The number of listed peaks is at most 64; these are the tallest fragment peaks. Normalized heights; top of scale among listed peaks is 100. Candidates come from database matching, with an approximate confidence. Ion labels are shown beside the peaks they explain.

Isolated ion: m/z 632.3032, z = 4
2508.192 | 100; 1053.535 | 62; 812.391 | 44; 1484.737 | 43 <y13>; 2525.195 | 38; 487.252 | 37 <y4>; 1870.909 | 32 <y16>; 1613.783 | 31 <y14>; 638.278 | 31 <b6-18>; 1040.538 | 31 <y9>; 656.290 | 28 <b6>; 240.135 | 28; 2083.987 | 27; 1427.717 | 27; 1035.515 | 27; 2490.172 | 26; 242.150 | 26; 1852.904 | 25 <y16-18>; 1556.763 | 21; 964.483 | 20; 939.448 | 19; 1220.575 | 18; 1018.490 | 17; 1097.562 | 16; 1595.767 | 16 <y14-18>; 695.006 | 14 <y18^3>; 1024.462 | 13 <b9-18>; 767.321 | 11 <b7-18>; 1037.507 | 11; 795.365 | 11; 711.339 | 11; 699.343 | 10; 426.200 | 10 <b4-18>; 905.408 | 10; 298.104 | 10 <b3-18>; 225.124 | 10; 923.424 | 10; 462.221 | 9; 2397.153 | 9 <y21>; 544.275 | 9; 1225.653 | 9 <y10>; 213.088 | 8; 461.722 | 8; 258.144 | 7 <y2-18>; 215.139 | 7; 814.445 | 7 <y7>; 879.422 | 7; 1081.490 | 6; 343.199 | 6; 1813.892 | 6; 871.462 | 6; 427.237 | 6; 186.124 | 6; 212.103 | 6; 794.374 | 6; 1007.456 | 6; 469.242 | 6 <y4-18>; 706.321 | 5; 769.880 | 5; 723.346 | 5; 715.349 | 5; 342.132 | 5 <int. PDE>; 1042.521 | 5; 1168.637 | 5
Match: EGEKPDEKESGDK[+57.0215]PEAQKPNEK - very low; EGEKPDEKE[+57.0215]SGDKPEAQKPNEK - very low; EGEKPDEKESGD[+57.0215]KPEAQKPNEK - very low; EGEKPDEKESGDKPEAQK[+57.0215]PNEK - very low
Localization is not certain.
Observed mass: 2525.184 Da

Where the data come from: The biological source of the sample is Mus musculus. Experimental condition: strain: NOD; material: pancreatic islets. Peptides were generated by digestion with trypsin. Instrument of acquisition: timsTOF. These are deconvoluted peaks, so an ion of higher charge, the precursor included, can appear at its 1+ m/z.